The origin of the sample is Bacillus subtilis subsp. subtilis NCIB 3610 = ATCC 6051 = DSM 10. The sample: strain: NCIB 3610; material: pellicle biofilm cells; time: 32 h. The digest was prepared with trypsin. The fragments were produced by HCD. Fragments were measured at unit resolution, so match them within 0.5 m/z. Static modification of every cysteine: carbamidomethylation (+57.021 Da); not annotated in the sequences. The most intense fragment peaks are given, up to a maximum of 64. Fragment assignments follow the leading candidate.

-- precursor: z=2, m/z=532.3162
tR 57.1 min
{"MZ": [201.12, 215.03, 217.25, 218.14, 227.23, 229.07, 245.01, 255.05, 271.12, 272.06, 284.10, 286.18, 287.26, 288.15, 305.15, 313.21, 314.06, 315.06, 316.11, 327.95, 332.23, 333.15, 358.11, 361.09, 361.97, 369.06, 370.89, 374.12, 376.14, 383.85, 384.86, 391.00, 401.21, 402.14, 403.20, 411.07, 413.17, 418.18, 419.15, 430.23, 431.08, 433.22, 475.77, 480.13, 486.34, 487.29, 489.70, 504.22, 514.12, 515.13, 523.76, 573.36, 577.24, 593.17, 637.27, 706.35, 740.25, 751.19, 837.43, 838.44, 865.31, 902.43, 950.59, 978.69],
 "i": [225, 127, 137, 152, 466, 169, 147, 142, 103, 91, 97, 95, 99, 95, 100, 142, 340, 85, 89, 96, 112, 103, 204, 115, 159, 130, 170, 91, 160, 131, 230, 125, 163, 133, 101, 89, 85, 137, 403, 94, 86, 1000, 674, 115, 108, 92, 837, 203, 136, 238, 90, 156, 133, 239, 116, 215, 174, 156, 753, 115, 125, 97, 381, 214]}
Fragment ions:
  218.14 y(2)
  480.13 y(4)
  593.17 y(5)
  706.35 y(6)
  837.43 y(7)
  419.15 y(7)²⁺
  950.59 y(8)
  475.77 y(8)²⁺
  227.23 b(2)
  358.11 b(3)
  201.12 y(2)-NH3
  316.11 y(3)-NH3
  838.44 y(7) 13C
ID: ILMLLFDAK (confident)
Monoisotopic mass: 1062.6147 Da; Precursor error: +2.9 ppm; Intensity explained: 33%; Cleavages seen: 6 of 8; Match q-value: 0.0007; Source protein: HTH-type transcriptional repressor YetL (yetL, O31541); Organism: Bacillus subtilis; Measured neutral mass: 1062.618 Da